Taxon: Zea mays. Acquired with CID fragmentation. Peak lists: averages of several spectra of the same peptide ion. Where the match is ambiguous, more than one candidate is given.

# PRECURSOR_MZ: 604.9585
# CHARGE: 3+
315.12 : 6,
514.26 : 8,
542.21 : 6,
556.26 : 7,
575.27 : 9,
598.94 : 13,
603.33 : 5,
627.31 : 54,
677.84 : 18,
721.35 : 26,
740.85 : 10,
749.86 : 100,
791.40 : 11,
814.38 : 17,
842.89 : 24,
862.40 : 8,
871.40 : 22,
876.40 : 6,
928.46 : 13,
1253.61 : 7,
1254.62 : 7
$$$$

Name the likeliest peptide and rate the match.
1. AGGEGSTPEVHSTIVDEK (99%)

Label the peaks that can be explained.
b4 315.12, y9 2+ 514.26, b7-H2O 542.21, p-H2O 3+ 598.94, y5 603.33, y11 2+ 627.31, y12 2+ 677.84, y13 2+ 721.35, y14-H2O 2+ 740.85, y14 2+ 749.86, y7 791.40, y15 2+ 814.38, y16 2+ 842.89, y17-H2O 2+ 862.40, y17 2+ 871.40, y8 928.46, y11 1253.61, y11 iso1 1254.62

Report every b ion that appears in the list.
b4.